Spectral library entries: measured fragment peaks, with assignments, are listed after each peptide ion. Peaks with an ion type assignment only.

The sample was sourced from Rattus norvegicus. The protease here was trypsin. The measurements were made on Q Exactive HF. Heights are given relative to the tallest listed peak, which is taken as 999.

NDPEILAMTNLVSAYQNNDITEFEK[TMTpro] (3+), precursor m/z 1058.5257
120.081 60 immonium F
136.076 197 immonium Y
199.108 50 PE-CO internal
202.082 27 a2
203.102 26 TE-CO internal
216.098 37 TN internal
227.102 266 PE internal
228.134 25 NL internal
229.093 39 NN internal
230.077 77 b2
231.097 37 TE internal
292.130 100 YQ internal
305.214 68 cleaved tag
322.140 31 SAY internal
327.129 45 b3
329.182 53 TNL internal
342.130 44 DPE internal
343.161 25 NDI internal
344.120 79 NND internal
347.138 27 MTN internal
439.146 71 b4-NH3
451.320 627 y1
453.270 92 PEIL internal
455.212 28 DPEI internal
456.173 178 b4
460.222 35 MTNL internal
472.179 67 QNND internal
524.308 75 PEILA internal
541.261 75 a5
552.229 46 b5-NH3
562.351 89 y2-H2O
569.257 238 b5
580.362 515 y2
655.349 44 PEILAM internal
665.313 42 b6-NH3
682.341 227 b6
727.431 755 y3
736.351 48 b7-NH3
753.378 290 b7
838.462 110 y4-H2O
856.473 431 y4
867.392 30 b8-NH3
884.418 130 b8
939.511 66 y5-H2O
957.521 999 y5
985.462 56 b9
1052.595 27 y6-H2O
1070.604 204 y6
1081.491 45 b10-H2O
1099.503 63 b10
1185.631 151 y7
1212.592 154 b11
1294.641 45 b12-NH3
1299.677 105 y8
1311.660 32 b12
1396.694 48 y9-NH3
1413.719 169 y9
1523.767 47 y10-H2O
1524.749 55 y10-NH3
1541.776 52 y10
1704.840 40 y11
1862.911 38 y13
Probability correct: 0.99

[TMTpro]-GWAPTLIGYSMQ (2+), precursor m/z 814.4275
136.076 289 immonium Y
147.076 679 y1
159.092 25 immonium W
171.113 41 IG internal
181.097 111 PT-H2O internal
191.085 76 SM-CO internal
193.097 49 GY-CO internal
197.128 21 TL-H2O internal
199.108 46 PT internal
199.180 22 LI-CO internal
215.139 23 TL internal
219.080 33 SM internal
221.092 41 GY internal
227.175 20 LI internal
233.092 19 YS-H2O internal
251.103 26 YS internal
261.091 23 y2-NH3
278.117 260 y2
284.197 31 LIG internal
290.114 101 GYS-H2O internal
294.181 40 PTL-H2O internal
305.215 68 cleaved tag
308.125 160 GYS internal
312.192 31 PTL internal
362.236 88 b1
365.149 41 y3
520.321 83 a2
548.316 298 b2
591.356 73 a3
619.352 999 b3
716.405 22 b4
789.459 50 a5
799.442 358 b5-H2O
817.453 633 b5
902.542 173 a6
912.527 350 b6-H2O
930.537 700 b6
1015.627 32 a7
1043.622 203 b7
1100.643 220 b8
1235.711 49 a9
1263.709 31 b9
1332.729 33 b10-H2O
1350.734 24 b10
Probability correct: 0.99

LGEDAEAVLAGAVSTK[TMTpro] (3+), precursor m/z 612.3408
143.118 69 a2
161.092 37 ST-CO internal
171.113 92 b2
185.129 51 LA internal
187.071 49 GE internal
187.108 36 VS internal
189.087 37 ST internal
200.103 84 AGA internal
201.087 42 AE internal
242.150 76 LAG internal
272.124 39 AEA internal
300.156 53 b3
302.098 35 GED internal
305.215 120 cleaved tag
313.187 43 LAGA internal
316.114 38 EDA internal
371.192 36 AEAV internal
387.151 61 DAEA internal
415.182 50 b4
451.320 752 y1
486.220 93 b5
534.357 36 y2-H2O
552.368 524 y2
597.251 51 b6-H2O
615.261 67 b6
621.389 111 y3-H2O
639.400 999 y3
668.288 42 b7-H2O
686.299 205 b7
720.457 42 y4-H2O
738.468 185 y4
757.377 46 a8
767.358 79 b8-H2O
785.368 446 b8
866.527 81 y6
898.451 273 b9
969.489 123 b10
1008.494 65 b11-H2O
1026.509 125 b11
1097.550 47 b12
Probability correct: 0.99

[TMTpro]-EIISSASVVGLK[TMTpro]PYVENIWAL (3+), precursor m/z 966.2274
136.076 28 immonium Y
159.092 162 immonium W
229.118 14 VE internal
230.129 32 WA-CO internal
233.128 25 PY-CO internal
244.093 19 EN internal
258.124 65 WA internal
261.124 62 PY internal
300.171 14 IW internal
305.214 104 cleaved tag
343.161 18 VEN internal
357.176 26 ENI internal
360.192 50 PYV internal
389.219 27 y3
434.256 75 b1
489.234 46 PYVE internal
546.393 19 LK[TMTpro] internal
547.341 107 b2
603.278 106 PYVEN internal
603.415 123 GLK[TMTpro] internal
660.425 203 b3
702.484 78 VGLK[TMTpro] internal
716.361 143 PYVENI internal
729.446 25 b4-H2O
747.457 89 b4
816.479 83 b5-H2O
834.490 47 b5
887.515 75 b6-H2O
888.049 13 b12-H2O++
905.525 107 b6
974.548 280 b7-H2O
992.558 177 b7
1063.635 19 a8
1073.616 184 b8-H2O
1091.630 101 b8
1104.574 19 y9
1190.696 152 b9
1247.713 83 b10
1360.800 70 b11
1765.108 145 a12
1793.102 999 b12
2025.222 23 a14
2053.217 72 b14
2124.300 20 a15
2152.288 42 b15
2281.331 45 b16
2395.372 160 b17
2480.461 16 a18
2508.459 49 b18
2694.537 32 b19
Probability correct: 0.99

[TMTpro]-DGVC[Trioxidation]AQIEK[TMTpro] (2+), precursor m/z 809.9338
305.214 119 cleaved tag
420.241 267 b1
451.320 455 y1
477.263 246 b2
548.336 365 a3
558.321 28 b3-H2O
562.352 80 y2-H2O
576.331 999 b3
580.362 694 y2
693.447 493 y3
709.314 23 b4-H2O
727.325 154 b4
780.352 15 b5-H2O
798.362 106 b5
803.494 112 y4-H2O
804.479 198 y4-NH3
821.505 524 y4
874.530 30 y5-H2O
875.516 22 y5-NH3
892.542 689 y5
908.410 12 b6-H2O
926.422 20 b6
1043.535 41 y6
Probability correct: 0.90

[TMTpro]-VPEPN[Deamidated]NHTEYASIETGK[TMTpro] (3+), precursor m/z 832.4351
110.071 405 immonium H
136.076 50 immonium Y
227.103 40 PE internal
239.114 47 HT internal
252.109 80 NH internal
305.214 178 cleaved tag
327.130 70 PN[Deamidated]N internal
376.288 201 a1
404.283 999 b1
451.320 167 y1
464.189 70 PN[Deamidated]NH internal
482.200 33 NHTE internal
508.341 323 y2
553.226 44 PEPN[Deamidated]N internal
602.384 60 a3
609.389 428 y3
630.378 625 b3
690.287 37 PEPN[Deamidated]NH internal
694.279 62 PN[Deamidated]NHTE internal
720.421 94 y4-H2O
738.432 592 y4
770.400 41 y11++
842.458 290 b5
851.516 280 y5
920.536 48 y6-H2O
928.503 34 a6
938.548 501 y6
956.501 352 b6
1009.585 354 y7
1065.566 119 a7
1093.559 301 b7
1166.612 76 a8
1172.649 245 y8
1177.586 75 b8-NH3
1194.607 286 b8
1283.681 50 y9-H2O
1295.656 64 a9
1301.692 180 y9
1305.636 365 b9-H2O
1323.650 491 b9
1402.741 141 y10
1458.719 152 a10
1468.697 149 b10-H2O
1486.713 350 b10
1521.795 46 y11-H2O
1540.719 51 b11-NH3
1557.749 257 b11
1616.794 46 a12
1626.770 329 b12-H2O
1635.829 47 y12-H2O
1644.780 122 b12
1653.842 78 y12
1739.853 48 b13-H2O
1847.904 104 y14-H2O
1865.920 254 y14
1886.908 55 b14
2074.003 46 y16-H2O
2092.016 107 y16
Probability correct: 0.98